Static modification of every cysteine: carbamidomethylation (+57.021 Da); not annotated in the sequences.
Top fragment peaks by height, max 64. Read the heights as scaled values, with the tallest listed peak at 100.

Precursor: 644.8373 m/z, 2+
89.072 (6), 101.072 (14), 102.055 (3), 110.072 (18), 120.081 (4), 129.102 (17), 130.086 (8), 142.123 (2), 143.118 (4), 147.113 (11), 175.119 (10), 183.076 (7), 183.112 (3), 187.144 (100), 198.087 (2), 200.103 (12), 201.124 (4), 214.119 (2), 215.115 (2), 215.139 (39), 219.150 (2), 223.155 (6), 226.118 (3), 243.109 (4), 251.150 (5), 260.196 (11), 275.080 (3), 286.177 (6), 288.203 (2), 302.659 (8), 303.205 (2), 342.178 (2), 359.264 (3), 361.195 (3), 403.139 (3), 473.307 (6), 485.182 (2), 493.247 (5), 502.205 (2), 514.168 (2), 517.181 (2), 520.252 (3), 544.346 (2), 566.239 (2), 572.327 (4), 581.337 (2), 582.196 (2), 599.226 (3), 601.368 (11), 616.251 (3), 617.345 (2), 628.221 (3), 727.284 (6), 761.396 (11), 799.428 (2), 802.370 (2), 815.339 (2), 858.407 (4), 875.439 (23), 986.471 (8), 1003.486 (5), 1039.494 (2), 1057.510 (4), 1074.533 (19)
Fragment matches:
- imm(Q), 101.072
- y1-H2O+, 129.102
- y1-NH3+, 130.086
- y1+, 147.113
- a2+, 187.144
- internal AQ, 200.103
- internal NV, 214.119
- internal QN-CO, 215.115
- b2+, 215.139
- internal QN, 243.109
- y2+, 260.196
- internal NC, 275.080
- b3+, 286.177
- internal GANV, 342.178
- y3+, 359.264
- internal QNC, 403.139
- y4+, 473.307
- y5+, 544.346
- y6+, 601.368
- y7+, 761.396
- y8-NH3+, 858.407
- y8+, 875.439
- y9-NH3+, 986.471
- y9+, 1003.486
- y10-NH3+, 1057.510
- y10+, 1074.533
Suggested sequence: TLAQNCGANVLK
Match confidence: almost certain, 99%
Modifications: only the fixed ones
Chemical formula: C53H93N17O18S
Monoisotopic mass: 1287.6605 Da
Precursor error: -0.4 ppm
Matched intensity: 69%
Bond coverage: 10 of 11
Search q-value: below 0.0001

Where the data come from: The specimen is from Echinococcus multilocularis. The study characterises the proteome of in vitro grown Echinococcus multilocularis metacestodes, comparing vesicle tissue, vesicle fluid and conditioned culture medium, plus vesicle fluid from infected mice, and uses targeted proteomics to follow uptake of HA-tagged antigen B subunits. Experimental condition: material: metacestode vesicle tissue; method: nanoLC C18, Q Exactive, data-dependent label-free. Proteins were subjected to digestion with trypsin. Fragmented using HCD.